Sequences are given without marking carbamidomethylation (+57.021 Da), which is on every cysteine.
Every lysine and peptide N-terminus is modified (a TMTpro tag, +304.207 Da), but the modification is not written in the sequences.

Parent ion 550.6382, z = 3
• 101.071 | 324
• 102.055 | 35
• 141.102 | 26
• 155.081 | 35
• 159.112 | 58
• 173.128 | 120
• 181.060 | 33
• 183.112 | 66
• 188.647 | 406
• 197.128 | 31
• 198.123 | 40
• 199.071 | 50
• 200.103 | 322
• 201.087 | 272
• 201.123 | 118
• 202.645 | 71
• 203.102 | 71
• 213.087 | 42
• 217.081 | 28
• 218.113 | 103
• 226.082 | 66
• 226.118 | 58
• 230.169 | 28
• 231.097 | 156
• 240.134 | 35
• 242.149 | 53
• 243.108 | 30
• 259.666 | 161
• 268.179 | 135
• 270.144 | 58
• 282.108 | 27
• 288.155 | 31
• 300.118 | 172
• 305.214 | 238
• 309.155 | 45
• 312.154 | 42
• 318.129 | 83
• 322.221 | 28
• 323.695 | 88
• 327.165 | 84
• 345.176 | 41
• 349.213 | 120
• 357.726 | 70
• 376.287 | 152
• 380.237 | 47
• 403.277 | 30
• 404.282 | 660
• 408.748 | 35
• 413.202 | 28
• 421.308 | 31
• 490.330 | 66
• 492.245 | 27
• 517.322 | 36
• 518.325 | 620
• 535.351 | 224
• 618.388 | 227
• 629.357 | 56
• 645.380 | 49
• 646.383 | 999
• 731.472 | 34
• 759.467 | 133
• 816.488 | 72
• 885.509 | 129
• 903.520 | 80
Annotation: {"218.113": "y2 +QA", "404.282": "b1 +V", "518.325": "b2 +N", "646.383": "b3 +Q", "759.467": "b4 +I", "816.488": "b5 +G", "903.520": "b6 +S", "200.103": "y2-H2O", "201.087": "y2-NH3", "629.357": "b3-NH3", "885.509": "b6-H2O", "376.287": "a1", "490.330": "a2", "618.388": "a3", "731.472": "a4", "173.128": "VT-CO internal", "183.112": "VT-H2O internal", "199.071": "ES-H2O internal", "201.123": "VT internal", "203.102": "TE-CO internal", "213.087": "TE-H2O internal", "217.081": "ES internal", "231.097": "TE internal", "242.149": "QI internal", "243.108": "NQ internal", "270.144": "SVT-H2O internal", "288.155": "SVT internal", "300.118": "TES-H2O internal", "318.129": "TES internal", "345.176": "GSVT internal", "101.071": "Q immonium", "102.055": "E immonium", "305.214": "intact tag"}
Peptide candidates:
1. VNQIGSVTESLQA, 50%
2. VNQIGSVTESIQA, 50%
The sequence fits with Ile and with Leu.
Observed mass: 1648.893 Da

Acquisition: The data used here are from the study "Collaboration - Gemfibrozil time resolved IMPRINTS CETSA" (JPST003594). Sample species: Homo sapiens. Conditions of this sample: strain: PC3; fraction: 8. Proteins were proteolysed with trypsin. Data were collected with HCD fragmentation on Q Exactive.